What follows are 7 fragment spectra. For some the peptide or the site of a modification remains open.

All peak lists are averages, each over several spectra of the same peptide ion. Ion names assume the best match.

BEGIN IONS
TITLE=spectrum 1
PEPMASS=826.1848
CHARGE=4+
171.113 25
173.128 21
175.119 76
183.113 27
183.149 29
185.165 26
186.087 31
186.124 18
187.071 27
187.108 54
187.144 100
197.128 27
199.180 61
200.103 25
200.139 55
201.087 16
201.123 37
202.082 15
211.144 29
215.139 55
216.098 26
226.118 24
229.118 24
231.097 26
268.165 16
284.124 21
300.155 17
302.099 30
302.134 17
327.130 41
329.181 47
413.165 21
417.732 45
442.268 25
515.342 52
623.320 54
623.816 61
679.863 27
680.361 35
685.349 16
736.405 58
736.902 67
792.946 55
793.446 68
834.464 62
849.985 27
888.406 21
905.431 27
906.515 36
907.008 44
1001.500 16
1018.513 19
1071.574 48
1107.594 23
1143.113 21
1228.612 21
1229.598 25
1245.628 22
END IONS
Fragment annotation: y1 +R = 175.119 | y4 +ALR = 515.342 | y7 +GFD = 834.464 | y7²⁺ = 417.732 | y11²⁺ = 623.816 | y12²⁺ +L = 680.361 | y13²⁺ +I = 736.902 | y14²⁺ +I = 793.446 | y15²⁺ +L = 849.985 | y16²⁺ +N = 907.008 | y20²⁺ = 1071.574 | b2 +TL = 215.139 | b3 +N = 329.181 | b4 +L = 442.268 | b6 +QD = 685.349 | b8 +YG = 905.431 | b9 +I = 1018.513 | y11-H2O = 1228.612 | y11-NH3 = 1229.598 | b2-H2O = 197.128 | b8-NH3 = 888.406 | b9-NH3 = 1001.500 | a2 = 187.144 | internal GI = 171.113 | internal LP-CO = 183.149 | internal AN = 186.087 | internal DA = 187.071 | internal AAG = 200.103 | internal AE = 201.087 | internal NS = 202.082 | internal LP = 211.144 | internal DAL = 300.155 | internal EN(+0.98)G = 302.099 | internal PAEN(+0.98) = 413.165
Call: TLNLQDYGIAAGNSANLIILPAEN(+0.98)GFDALRR
Confidence in the match: likely
Next best: TLNLQDYGIAAGN(+0.98)SANLIILPAENGFDALRR [long shot]; TLNLQDYGIAAGNSAN(+0.98)LIILPAENGFDALRR [long shot]
Localization is not certain.

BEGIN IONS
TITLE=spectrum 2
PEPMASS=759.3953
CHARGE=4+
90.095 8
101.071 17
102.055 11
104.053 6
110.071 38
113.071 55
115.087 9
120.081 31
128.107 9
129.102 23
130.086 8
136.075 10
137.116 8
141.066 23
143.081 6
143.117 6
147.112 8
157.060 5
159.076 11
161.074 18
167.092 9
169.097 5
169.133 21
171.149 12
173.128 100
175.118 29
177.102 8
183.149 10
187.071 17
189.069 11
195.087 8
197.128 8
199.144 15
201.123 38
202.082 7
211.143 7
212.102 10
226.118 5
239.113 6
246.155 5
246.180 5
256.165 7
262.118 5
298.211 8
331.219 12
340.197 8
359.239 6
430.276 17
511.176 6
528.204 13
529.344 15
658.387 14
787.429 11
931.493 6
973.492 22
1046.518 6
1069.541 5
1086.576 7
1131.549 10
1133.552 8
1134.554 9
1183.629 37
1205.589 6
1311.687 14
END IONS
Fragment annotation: y1 +R = 175.118 | y2 +A = 246.155 | y3 +L = 359.239 | y4 +A = 430.276 | y5 +V = 529.344 | y6 +E = 658.387 | y7 +E = 787.429 | y9 +GE = 973.492 | y10 +L = 1086.576 | y11 +P = 1183.629 | y13 +GA = 1311.687 | b2 +TV = 201.123 | y10-NH3 = 1069.541 | a2 = 173.128 | internal GE-CO = 159.076 | internal HG-CO = 167.092 | internal AP = 169.097 | internal PL-CO = 183.149 | internal GE = 187.071 | internal HG = 195.087 | internal PL = 211.143 | internal PN = 212.102 | internal GAP = 226.118 | internal ALA = 256.165 | internal GFG = 262.118 | internal PNK = 340.197 | imm. E = 102.055 | imm. H = 110.071 | imm. F = 120.081
Call: TVIGFGSPNKAGKEEAHGAPLGEEEVALAR
Confidence in the match: very likely

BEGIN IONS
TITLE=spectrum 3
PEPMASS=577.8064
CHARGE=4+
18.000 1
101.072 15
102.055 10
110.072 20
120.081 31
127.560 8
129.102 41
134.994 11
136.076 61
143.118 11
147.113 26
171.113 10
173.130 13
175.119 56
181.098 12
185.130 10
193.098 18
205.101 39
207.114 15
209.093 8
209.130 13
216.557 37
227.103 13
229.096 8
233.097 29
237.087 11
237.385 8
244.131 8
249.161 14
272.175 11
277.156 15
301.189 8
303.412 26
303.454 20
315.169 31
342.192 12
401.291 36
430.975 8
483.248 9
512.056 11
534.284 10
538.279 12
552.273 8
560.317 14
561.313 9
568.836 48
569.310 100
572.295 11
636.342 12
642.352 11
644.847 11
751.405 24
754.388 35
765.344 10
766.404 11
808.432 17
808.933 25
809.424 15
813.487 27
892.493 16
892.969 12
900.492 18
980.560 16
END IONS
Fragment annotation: y1 +K = 147.113 | y3 +GP = 301.189 | y11²⁺ = 644.847 | y14²⁺ +GGV = 751.405 | y15²⁺ +N = 808.432 | y17²⁺ +AI = 900.492 | b2 +TM = 233.097 | y1-H2O = 129.102 | y11-NH3²⁺ = 636.342 | a2 = 205.101 | internal NGG = 229.096 | imm. Q = 101.072 | imm. E = 102.055 | imm. Y = 136.076 | y15²⁺ 13C = 808.933 | y15²⁺ 13C2 = 809.424
Call: TMLYAINGGVDEKLKM(+15.99)QVGPK
Confidence in the match: very likely

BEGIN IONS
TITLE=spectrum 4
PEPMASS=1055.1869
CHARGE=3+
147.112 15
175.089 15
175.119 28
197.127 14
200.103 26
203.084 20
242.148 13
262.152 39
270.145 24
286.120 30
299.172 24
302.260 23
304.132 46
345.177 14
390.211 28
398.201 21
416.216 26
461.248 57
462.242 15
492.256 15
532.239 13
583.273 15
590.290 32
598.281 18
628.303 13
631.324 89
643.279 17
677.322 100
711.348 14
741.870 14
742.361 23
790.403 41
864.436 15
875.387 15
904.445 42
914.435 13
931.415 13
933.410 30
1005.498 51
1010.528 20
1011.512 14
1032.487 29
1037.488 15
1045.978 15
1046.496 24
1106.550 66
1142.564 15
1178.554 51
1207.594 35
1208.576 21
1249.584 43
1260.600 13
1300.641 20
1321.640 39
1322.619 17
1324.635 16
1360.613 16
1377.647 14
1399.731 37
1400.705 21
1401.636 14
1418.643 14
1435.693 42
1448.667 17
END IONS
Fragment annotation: y1 +R = 175.119 | y2 +S = 262.152 | y3 +Q = 390.211 | y4 +A = 461.248 | y5 +E = 590.290 | y6 +S = 677.322 | y7 +L = 790.403 | y8 +N = 904.445 | y9 +T = 1005.498 | y10 +T = 1106.550 | y11 +T = 1207.594 | y12 +N = 1321.640 | y13 +N = 1435.693 | b4 = 345.177 | b5 +A = 416.216 | b13 = 1300.641 | b14 +V = 1399.731 | y13-NH3 = 1418.643 | b3-H2O = 270.145 | b5-H2O = 398.201 | b10-NH3 = 1010.528 | internal AQ = 200.103 | internal LGA = 242.148 | internal AVQ = 299.172
Call: SSLGAVQN(+0.98)RLDSAVTN(+0.98)LNNTTTNLSEAQSR
Confidence in the match: likely
Next best: SSLGAVQN(+0.98)RLDSAVTNLN(+0.98)NTTTNLSEAQSR [long shot]; SSLGAVQN(+0.98)RLDSAVTNLNN(+0.98)TTTNLSEAQSR [long shot]
Localization is not certain.

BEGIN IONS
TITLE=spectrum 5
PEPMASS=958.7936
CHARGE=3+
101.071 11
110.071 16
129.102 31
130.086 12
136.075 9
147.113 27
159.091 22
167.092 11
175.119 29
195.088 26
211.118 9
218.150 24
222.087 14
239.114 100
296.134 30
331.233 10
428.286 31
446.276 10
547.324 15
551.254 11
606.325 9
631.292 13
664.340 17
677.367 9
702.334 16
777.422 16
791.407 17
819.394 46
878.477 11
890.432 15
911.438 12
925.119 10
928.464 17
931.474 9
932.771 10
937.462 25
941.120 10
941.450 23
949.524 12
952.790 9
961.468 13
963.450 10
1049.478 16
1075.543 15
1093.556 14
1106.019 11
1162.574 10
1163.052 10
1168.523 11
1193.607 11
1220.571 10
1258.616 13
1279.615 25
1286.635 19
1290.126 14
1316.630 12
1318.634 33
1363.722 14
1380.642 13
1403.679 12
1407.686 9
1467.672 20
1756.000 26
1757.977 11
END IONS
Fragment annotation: y1 +K = 147.113 | y2 +A = 218.150 | y3 +L = 331.233 | y6 +SGM = 606.325 | y7 +A = 677.367 | y8 +N = 791.407 | y9 +H = 928.464 | y10 +F = 1075.543 | y13 +TGM(+15.99) = 1380.642 | y14 +S = 1467.672 | y18²⁺ = 963.450 | y20²⁺ +TA = 1049.478 | y21²⁺ +L = 1106.019 | y22²⁺ +L = 1162.574 | y25²⁺ +PSA = 1290.126 | y26²⁺ +G = 1318.634 | y27³⁺ +H = 925.119 | b2 +TH = 239.114 | b3 +G = 296.134 | b6 +PSA = 551.254 | b7 +L = 664.340 | b8 +L = 777.422 | b9 +T = 878.477 | b10 +A = 949.524 | b12 +SG = 1093.556 | b14 +WQ = 1407.686 | y1-H2O = 129.102 | y1-NH3 = 130.086 | y9-NH3 = 911.438 | y12-H2O²⁺ = 631.292 | y13-CH4SO = 1316.630 | y14-CH4SO = 1403.679 | y26-CH4SO²⁺ = 1286.635 | a2 = 211.118 | precursor-CH4SO³⁺ = 937.462 | precursor-H2O³⁺ = 952.790 | internal HG-CO = 167.092 | internal HG = 195.088 | imm. Q = 101.071 | imm. H = 110.071 | imm. W = 159.091
Call: THGPSALLTASGWQSTGM(+15.99)FHNASGMLAK
Confidence in the match: near certain

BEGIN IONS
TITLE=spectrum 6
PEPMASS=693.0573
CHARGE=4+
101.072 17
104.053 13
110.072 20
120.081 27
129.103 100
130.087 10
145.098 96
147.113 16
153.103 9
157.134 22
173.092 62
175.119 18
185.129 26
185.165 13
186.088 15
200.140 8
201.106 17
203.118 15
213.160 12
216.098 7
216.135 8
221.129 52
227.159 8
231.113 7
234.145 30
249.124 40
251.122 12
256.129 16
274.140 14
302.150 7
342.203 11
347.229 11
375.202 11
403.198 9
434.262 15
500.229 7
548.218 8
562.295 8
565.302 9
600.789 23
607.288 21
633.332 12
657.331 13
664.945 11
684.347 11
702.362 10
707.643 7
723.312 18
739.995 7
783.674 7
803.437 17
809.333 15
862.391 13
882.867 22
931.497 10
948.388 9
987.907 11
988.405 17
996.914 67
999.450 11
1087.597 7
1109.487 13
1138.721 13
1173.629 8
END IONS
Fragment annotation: y1 +K = 147.113 | y2 +S = 234.145 | y3 +L = 347.229 | y4 +S = 434.262 | y5 +M = 565.302 | y6 +H = 702.362 | y7 +C(+57.02) = 862.391 | y8 +H = 999.450 | y8²⁺ = 500.229 | y13²⁺ = 723.312 | y15²⁺ +GD = 809.333 | y16²⁺ +F = 882.867 | y17²⁺ +M = 948.388 | y18²⁺ +P = 996.914 | y18³⁺ = 664.945 | y19³⁺ +K = 707.643 | y20²⁺ +P = 1109.487 | y20³⁺ = 739.995 | y21³⁺ +M = 783.674 | b2 +TA = 173.092 | b3 +T = 274.140 | y1-H2O = 129.103 | y1-NH3 = 130.087 | y2-H2O = 216.135 | y6-H2O = 684.347 | y18-H2O²⁺ = 987.907 | y18-NH3²⁺ = 988.405 | b3-H2O = 256.129 | b4-H2O = 403.198 | a2 = 145.098 | internal TF-CO = 221.129 | internal TF-H2O = 231.113 | internal TF = 249.124 | internal PMFGD = 548.218 | imm. M = 104.053 | imm. H = 110.072 | imm. F = 120.081
Call: TATFMPKPMFGDNGSGMHC(+57.02)HMSLSK
Confidence in the match: near certain

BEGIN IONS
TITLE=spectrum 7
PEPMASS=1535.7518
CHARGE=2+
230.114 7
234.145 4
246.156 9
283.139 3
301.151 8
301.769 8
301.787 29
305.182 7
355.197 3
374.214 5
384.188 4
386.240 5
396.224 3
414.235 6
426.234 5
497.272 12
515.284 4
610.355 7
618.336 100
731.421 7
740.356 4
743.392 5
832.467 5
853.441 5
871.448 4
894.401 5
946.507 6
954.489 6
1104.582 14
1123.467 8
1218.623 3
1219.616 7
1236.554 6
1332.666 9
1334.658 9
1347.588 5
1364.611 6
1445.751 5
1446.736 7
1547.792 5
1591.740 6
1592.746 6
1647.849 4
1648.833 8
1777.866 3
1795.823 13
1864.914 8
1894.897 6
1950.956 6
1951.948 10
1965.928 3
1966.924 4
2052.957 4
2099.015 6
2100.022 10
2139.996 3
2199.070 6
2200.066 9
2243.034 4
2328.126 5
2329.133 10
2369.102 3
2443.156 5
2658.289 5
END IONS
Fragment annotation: y2 +AR = 246.156 | y3 +Q = 374.214 | y5 +PF = 618.336 | y6 +I = 731.421 | y7 +T = 832.467 | y8 +N = 946.507 | y10 +GT = 1104.582 | y11 +N(+0.98) = 1219.616 | y13 +LN = 1446.736 | y14 +T = 1547.792 | y15 +T = 1648.833 | y16 +E = 1777.866 | y17 +S = 1864.914 | y18 +S = 1951.948 | y19 +F = 2099.015 | y20 +T = 2200.066 | y22 +GA = 2328.126 | y23 +D = 2443.156 | b3 +TGA = 230.114 | b4 +A = 301.151 | b5 +L = 414.235 | b6 +T = 515.284 | b8 +LD = 743.392 | b10 +GA = 871.448 | b20 = 1966.924 | b4-H2O = 283.139 | b5-H2O = 396.224 | b6-H2O = 497.272 | b7-H2O = 610.355 | b10-H2O = 853.441 | b11-H2O = 954.489 | a5 = 386.240 | internal NTIP = 426.234 | y19 13C = 2100.022 | y22 13C = 2329.133
Call: TGAALTLDGATFSSETTLNN(+0.98)GTNTIPFQAR
Confidence in the match: very likely

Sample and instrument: Material from Escherichia coli was analysed. Fragmentation: HCD.